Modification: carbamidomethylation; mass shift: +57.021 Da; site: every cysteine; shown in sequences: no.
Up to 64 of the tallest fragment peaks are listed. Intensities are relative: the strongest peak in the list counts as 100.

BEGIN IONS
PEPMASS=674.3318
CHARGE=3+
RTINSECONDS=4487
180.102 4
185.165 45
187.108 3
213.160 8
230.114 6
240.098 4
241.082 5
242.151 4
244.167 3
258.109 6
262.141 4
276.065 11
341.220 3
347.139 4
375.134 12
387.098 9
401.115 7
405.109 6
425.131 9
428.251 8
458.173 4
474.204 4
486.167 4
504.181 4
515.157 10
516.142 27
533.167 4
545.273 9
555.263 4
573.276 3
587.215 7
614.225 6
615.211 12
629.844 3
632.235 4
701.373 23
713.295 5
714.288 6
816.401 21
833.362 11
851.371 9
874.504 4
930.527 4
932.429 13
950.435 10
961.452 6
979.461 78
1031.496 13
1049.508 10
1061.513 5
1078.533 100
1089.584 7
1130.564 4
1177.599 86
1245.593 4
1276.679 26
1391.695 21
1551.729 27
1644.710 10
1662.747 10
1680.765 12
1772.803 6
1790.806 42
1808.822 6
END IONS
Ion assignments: 262.141 y(2) +DK | 545.273 y(4) +PW | 701.373 y(5) +R | 816.401 y(6) +D | 979.461 y(7) +Y | 1078.533 y(8) +V | 1177.599 y(9) +V | 1276.679 y(10) +V | 1391.695 y(11) +D | 1551.729 y(12) +C | 1680.765 y(13) +E | 1808.822 y(14) +Q | 961.452 y(15)^2 +I | 213.160 b(2) +VI | 341.220 b(3) +Q | 1061.513 y(8)-NH3 | 1662.747 y(13)-H2O | 1790.806 y(14)-H2O | 185.165 a(2) | 230.114 int. QE-CO | 240.098 int. QE-H2O | 242.151 int. IQ | 258.109 int. QE | 276.065 int. CD | 375.134 int. CDV | 387.098 int. ECD-H2O | 405.109 int. ECD | 474.204 int. CDVV | 533.167 int. QECD
Ranked matches:
#1 VIQECDVVVYDRPWDK [0.99]
Calculated monoisotopic mass: 2019.9724 Da; Precursor mass error: +0.6 ppm; Bond coverage: 13 of 15; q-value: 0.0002; Precursor neutral mass: 2019.974 Da

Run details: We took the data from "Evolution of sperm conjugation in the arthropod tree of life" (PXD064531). Conditions of this sample: organism: Cuerna striata; material: spermatostyles (pooled from several males); extract: SDS-PAGE gel slice, in-gel tryptic digest; fraction: gel slice 3. The peptides result from digestion with trypsin. Acquisition was done on Orbitrap Fusion Lumos.